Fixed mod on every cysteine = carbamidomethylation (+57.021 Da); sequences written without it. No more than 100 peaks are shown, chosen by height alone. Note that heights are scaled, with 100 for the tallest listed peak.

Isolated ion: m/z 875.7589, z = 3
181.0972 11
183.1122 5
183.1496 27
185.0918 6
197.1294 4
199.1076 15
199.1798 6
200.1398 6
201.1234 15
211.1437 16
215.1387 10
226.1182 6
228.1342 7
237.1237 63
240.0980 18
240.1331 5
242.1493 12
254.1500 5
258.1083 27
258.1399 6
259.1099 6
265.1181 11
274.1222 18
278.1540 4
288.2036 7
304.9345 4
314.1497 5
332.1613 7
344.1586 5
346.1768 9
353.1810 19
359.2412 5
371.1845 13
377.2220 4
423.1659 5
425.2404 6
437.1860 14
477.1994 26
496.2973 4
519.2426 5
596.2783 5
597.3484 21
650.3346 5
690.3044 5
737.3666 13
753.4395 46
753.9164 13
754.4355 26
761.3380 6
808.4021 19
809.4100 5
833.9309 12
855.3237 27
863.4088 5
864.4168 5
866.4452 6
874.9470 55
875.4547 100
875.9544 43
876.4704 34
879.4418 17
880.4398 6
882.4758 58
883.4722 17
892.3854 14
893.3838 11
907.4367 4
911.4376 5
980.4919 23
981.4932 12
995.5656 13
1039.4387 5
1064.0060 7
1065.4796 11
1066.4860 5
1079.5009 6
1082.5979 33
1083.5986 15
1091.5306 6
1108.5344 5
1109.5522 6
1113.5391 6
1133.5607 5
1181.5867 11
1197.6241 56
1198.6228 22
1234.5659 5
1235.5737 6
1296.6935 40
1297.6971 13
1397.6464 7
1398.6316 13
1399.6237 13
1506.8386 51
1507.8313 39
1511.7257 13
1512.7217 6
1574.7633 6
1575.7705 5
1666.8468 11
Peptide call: TYPTYDFACPIVDSIEGVTHALR
Probability: 99%
Precursor error: -1.2 ppm
Backbone bonds with an ion: 13 of 22
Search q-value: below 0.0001
Order not fixed by the main ion series: T1-Y2, P3-A8, P10-I11, G17-V18, L22-R23
Interpreted peaks:
mz,ion
237.1237,a_2
882.4758,y_8
1197.6241,y_11
1506.8386,y_14
753.4395,y_7
1296.6935,y_12
1507.8313,y_14 13C
1082.5979,y_10
477.1994,int. PTYD
1198.6228,y_11 13C
597.3484,y_5
883.4722,y_8 13C
1083.5986,y_10 13C
995.5656,y_9
1297.6971,y_12 13C
753.9164,y_14++
833.9309,y_15++
1666.8468,y_15
265.1181,b_2
288.2036,y_2
425.2404,int. PIVD
344.1586,b_3-H2O
359.2412,y_3
496.2973,y_4
377.2220,y_7++

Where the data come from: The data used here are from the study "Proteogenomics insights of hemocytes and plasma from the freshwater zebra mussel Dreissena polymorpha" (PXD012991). organism=Dreissena polymorpha. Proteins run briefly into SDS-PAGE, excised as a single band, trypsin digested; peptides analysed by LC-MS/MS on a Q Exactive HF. The protease here was trypsin.